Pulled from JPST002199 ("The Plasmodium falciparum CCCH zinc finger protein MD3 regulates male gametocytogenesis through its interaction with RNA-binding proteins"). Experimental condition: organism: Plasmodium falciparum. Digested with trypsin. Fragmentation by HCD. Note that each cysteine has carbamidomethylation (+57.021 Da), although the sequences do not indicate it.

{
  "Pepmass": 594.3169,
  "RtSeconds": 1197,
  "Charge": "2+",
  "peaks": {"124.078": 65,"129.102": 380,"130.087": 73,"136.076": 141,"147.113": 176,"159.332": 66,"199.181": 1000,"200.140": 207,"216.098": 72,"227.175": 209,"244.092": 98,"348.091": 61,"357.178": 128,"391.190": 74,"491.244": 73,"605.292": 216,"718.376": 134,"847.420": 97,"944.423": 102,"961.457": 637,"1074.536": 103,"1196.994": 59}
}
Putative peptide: IINEINNETK
Reliability: high, 99%
Runners-up: -
Modified residues: none | Elemental formula: C50H86N14O19 | Intensity explained: 84% | Backbone bonds with an ion: 7 of 9 | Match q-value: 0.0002 | Neutral mass: 1186.619 Da | Order not fixed by the main ion series: N7-T9
Assignments: 147.11: y1 | 491.24: y4 | 605.29: y5 | 718.38: y6 | 847.42: y7 | 961.46: y8 | 1074.54: y9 | 227.18: b2 | 129.10: y1-H2O | 130.09: y1-NH3 | 944.42: y8-NH3 | 199.18: a2 | 216.10: internal-NE-CO | 244.09: internal-NE | 357.18: internal-INE